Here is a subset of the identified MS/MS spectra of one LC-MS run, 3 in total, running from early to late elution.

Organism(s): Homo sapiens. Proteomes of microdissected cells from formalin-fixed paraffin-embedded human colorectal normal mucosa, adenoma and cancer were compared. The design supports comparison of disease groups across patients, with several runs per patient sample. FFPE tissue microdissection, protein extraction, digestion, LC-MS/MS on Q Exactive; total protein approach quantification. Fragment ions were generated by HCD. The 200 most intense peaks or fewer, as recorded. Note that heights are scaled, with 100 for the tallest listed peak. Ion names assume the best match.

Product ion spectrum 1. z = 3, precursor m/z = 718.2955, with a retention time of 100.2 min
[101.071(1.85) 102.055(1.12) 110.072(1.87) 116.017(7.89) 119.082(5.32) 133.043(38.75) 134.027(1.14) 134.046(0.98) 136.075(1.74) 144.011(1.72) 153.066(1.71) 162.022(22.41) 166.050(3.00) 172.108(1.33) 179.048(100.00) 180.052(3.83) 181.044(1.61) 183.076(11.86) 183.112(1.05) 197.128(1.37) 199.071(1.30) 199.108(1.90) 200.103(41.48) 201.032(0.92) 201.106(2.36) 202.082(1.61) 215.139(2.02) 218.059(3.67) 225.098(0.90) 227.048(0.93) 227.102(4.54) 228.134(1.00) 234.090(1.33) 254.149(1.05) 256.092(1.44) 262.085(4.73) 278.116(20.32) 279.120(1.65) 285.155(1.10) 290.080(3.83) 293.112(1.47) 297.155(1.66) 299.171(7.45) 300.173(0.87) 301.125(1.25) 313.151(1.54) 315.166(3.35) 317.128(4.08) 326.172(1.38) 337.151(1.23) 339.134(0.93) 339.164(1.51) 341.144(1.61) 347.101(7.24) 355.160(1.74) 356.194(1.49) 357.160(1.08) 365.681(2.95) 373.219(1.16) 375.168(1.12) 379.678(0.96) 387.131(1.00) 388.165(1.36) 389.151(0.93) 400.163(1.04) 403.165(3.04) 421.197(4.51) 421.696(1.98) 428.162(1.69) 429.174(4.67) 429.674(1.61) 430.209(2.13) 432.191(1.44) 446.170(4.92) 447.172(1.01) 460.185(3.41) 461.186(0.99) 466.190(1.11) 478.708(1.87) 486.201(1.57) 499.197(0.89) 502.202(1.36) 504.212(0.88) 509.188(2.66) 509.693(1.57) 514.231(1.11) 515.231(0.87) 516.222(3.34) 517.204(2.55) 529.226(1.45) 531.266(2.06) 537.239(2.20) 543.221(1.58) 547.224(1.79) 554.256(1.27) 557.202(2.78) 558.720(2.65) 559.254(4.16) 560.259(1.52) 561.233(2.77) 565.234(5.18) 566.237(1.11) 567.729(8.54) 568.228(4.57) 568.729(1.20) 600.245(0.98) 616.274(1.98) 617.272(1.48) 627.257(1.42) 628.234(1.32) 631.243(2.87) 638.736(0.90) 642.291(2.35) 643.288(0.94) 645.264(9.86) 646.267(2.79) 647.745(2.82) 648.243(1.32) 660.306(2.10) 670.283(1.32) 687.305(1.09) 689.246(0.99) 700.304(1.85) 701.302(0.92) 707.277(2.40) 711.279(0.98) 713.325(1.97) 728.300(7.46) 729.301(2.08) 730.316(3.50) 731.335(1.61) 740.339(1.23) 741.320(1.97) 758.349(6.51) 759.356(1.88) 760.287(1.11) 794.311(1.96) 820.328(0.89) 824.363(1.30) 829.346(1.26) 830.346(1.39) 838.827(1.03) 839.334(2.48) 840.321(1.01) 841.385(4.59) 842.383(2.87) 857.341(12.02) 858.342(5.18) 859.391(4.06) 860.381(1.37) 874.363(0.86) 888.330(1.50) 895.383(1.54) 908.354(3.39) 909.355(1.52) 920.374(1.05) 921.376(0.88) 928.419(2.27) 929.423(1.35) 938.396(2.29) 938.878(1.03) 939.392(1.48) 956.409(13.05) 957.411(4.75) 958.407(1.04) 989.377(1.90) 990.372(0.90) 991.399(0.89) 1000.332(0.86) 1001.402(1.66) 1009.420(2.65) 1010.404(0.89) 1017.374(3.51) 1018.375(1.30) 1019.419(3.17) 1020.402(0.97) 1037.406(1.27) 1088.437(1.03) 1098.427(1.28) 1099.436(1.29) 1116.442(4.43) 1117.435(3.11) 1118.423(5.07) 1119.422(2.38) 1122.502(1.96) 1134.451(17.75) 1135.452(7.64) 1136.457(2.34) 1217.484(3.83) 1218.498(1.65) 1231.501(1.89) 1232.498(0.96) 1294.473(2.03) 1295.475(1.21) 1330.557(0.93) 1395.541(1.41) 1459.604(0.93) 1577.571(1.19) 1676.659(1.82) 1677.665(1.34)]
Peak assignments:
y1 +C(cam) 179.048
y2 +V 278.116
y5 +HYE 707.277
y6 +S 794.311
y7 +N 908.354
y8 +E 1037.406
y9 +P 1134.451
y9^2+ 567.729
y10 +C(cam) 1294.473
y10^2+ 647.745
b2 +AQ 200.103
b3 +V 299.171
b4 +G 356.194
b5 +C(cam) 516.222
b6 +E 645.264
b7 +I 758.349
b8 +T 859.391
b9 +C(cam) 1019.419
y3-18 389.151
y7-17^2+ 446.170
y9-18 1116.442
y9-18^2+ 558.720
y10-18^2+ 638.736
b2-17 183.076
b4-17 339.164
b5-17 499.197
b6-18 627.257
b6-17 628.234
b7-18 740.339
b7-17 741.320
b8-18 841.385
a2 172.108
a6 617.272
internal IT-18 197.128
internal PE-28 199.108
internal NS 202.082
internal IT 215.139
internal GC(cam) 218.059
internal SH 225.098
internal PE 227.102
internal QV 228.134
internal TC(cam)-28 234.090
internal TC(cam) 262.085
internal QVG 285.155
internal C(cam)E 290.080
internal YE 293.112
internal VGC(cam) 317.128
internal PEN 341.144
internal GC(cam)E 347.101
internal ITC(cam)-18 357.160
internal ITC(cam) 375.168
internal C(cam)PE 387.131
internal C(cam)EI 403.165
internal GC(cam)EI 460.185
internal NSHY 502.202
internal C(cam)EIT 504.212
internal SHYE 517.204
internal PENSH 565.234
internal PENSHY 728.300
immonium Q 101.071
immonium E 102.055
immonium H 110.072
immonium C(cam) 133.043
immonium Y 136.075
immonium C(cam) iso1 134.046
y1 iso1 180.052
b2 iso1 201.106
y2 iso1 279.120
b3 iso1 300.173
internal GC(cam)EI iso1 461.186
internal PENSH iso1 566.237
y9^2+ iso1 568.228
y9^2+ iso2 568.729
b6 iso1 646.267
y10^2+ iso1 648.243
internal PENSHY iso1 729.301
b7 iso1 759.356
b8-18 iso1 842.383
y7 iso1 909.355
y9 iso1 1135.452
y9 iso2 1136.457
y10 iso1 1295.475
Top candidate: AQVGC(cam)EITC(cam)PENSHYEVC(cam) 99%

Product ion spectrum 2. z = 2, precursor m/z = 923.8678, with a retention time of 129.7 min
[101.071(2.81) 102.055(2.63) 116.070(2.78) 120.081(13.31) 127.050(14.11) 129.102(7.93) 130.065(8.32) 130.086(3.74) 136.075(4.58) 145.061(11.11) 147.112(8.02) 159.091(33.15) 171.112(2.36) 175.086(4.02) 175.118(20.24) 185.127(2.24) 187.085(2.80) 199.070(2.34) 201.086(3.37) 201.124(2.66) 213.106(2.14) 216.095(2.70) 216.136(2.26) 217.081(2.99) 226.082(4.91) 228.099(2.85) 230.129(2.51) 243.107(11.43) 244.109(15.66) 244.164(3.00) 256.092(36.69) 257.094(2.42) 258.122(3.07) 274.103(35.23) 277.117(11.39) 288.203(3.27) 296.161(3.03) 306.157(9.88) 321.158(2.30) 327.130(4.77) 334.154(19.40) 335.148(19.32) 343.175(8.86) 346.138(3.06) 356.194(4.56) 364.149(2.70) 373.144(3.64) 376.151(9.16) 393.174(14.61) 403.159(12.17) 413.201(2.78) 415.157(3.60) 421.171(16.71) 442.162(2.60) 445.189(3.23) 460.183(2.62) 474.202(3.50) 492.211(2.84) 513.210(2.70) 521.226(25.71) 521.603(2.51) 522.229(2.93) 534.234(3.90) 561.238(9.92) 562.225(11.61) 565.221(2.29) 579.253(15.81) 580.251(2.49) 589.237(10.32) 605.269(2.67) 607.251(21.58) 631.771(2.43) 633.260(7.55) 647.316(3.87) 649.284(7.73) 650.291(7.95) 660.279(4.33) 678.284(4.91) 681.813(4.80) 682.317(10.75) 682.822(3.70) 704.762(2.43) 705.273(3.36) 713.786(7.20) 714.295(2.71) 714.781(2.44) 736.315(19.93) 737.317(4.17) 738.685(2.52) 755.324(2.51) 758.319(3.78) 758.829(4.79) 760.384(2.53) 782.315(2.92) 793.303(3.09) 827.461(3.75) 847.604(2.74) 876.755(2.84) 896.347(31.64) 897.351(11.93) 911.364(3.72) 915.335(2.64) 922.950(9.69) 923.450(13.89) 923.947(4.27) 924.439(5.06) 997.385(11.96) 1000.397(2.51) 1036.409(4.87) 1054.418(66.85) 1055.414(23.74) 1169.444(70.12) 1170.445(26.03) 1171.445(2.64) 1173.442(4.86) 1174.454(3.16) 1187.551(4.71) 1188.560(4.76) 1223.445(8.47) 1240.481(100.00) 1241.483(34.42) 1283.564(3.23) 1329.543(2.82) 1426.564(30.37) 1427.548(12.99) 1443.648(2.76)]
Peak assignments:
y1 +R 175.118
y2 +C(cam) 335.148
y3 +W 521.226
y4 +Q 649.284
y5 +S 736.315
y6 +C(cam) 896.347
y7 +T 997.385
y8 +G 1054.418
y9 +D 1169.444
y10 +A 1240.481
y11 +W 1426.564
y11^2+ 713.786
b2 +GS 145.061
b3 +E 274.103
b4 +F 421.171
b5 +W 607.251
b6 +A 678.284
b7 +D 793.303
y8-18 1036.409
y10-17 1223.445
y11-17^2+ 705.273
b2-18 127.050
b3-18 256.092
b4-18 403.159
b5-18 589.237
b6-18 660.279
a4 393.174
a5 579.253
a6 650.291
internal SE-18 199.070
internal SQ 216.095
internal SE 217.081
internal WA-28 230.129
internal WA 258.122
internal EF 277.117
internal FW-28 306.157
internal FW 334.154
internal SEF-18 346.138
internal SEF 364.149
internal EFWA 534.234
immonium Q 101.071
immonium E 102.055
immonium F 120.081
immonium W 159.091
b3-18 iso1 257.094
y3 iso1 522.229
a5 iso1 580.251
y5 iso1 737.317
y6 iso1 897.351
y8 iso1 1055.414
y9 iso1 1170.445
y9 iso2 1171.445
y10 iso1 1241.483
Top candidate: GSEFWADGTC(cam)SQWC(cam)R 99%

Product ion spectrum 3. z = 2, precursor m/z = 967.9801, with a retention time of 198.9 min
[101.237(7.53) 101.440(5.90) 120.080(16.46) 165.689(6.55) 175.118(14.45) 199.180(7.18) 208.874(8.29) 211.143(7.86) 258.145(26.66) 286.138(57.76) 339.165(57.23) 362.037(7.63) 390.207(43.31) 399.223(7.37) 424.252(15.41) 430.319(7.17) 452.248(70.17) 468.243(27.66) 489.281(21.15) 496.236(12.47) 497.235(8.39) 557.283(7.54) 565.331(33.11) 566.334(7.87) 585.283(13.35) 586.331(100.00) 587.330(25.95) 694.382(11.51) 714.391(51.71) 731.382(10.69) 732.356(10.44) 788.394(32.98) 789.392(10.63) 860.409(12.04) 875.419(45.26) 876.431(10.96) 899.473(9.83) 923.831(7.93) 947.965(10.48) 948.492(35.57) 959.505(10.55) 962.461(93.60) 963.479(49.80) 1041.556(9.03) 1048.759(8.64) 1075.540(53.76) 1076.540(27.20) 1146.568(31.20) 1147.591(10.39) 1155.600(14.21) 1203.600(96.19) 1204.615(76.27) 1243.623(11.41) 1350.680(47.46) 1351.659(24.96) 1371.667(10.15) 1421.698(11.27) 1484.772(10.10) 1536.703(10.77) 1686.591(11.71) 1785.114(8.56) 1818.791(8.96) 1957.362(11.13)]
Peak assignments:
y1 +R 175.118
y3 +SQ 390.207
y4 +V 489.281
y7 +NGA 731.382
y8 +G 788.394
y9 +S 875.419
y10 +S 962.461
y11 +L 1075.540
y12 +A 1146.568
y13 +G 1203.600
y14 +F 1350.680
y15 +A 1421.698
y16 +D 1536.703
b3 +N(deam)GL 286.138
b4 +I 399.223
b6 +DA 585.283
b7 +F 732.356
b9 +GA 860.409
b5-18 496.236
a3 258.145
immonium F 120.080
b5-18 iso1 497.235
y8 iso1 789.392
y11 iso1 1076.540
Top candidate: N(deam)GLIDAFGALSSGNGAVSQR 99%